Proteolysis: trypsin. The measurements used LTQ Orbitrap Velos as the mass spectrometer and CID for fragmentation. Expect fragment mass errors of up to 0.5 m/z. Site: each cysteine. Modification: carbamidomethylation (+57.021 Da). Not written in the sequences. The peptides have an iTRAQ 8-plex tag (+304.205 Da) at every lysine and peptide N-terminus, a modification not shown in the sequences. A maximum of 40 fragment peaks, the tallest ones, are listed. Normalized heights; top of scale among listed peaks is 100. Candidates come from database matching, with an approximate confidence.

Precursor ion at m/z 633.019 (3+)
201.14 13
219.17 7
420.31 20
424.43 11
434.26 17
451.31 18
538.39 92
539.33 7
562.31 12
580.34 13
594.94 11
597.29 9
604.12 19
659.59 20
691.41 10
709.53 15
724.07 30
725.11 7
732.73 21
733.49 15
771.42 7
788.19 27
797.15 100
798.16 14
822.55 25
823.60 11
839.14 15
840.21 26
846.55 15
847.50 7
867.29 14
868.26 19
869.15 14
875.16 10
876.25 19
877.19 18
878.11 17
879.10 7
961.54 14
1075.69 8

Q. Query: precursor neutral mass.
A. Neutral mass = 3 × (m/z − 1.00728) = 1896.035 Da.

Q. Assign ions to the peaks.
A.
451.31,y1
580.34,y2
709.53,y3
822.55,y4
604.12,y7 2+
732.73,y9 2+
434.26,b1
562.31,b2
691.41,b3
847.50,b4
424.43,b4 2+
1075.69,b6
538.39,b6 2+
724.07,b9 2+
594.94,b7 2+ or y7-H2O 2+
659.59,b8 2+ or y8-H2O 2+
823.60,y4 M+1

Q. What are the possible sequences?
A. EQERLDIEEK
Match probability: 99%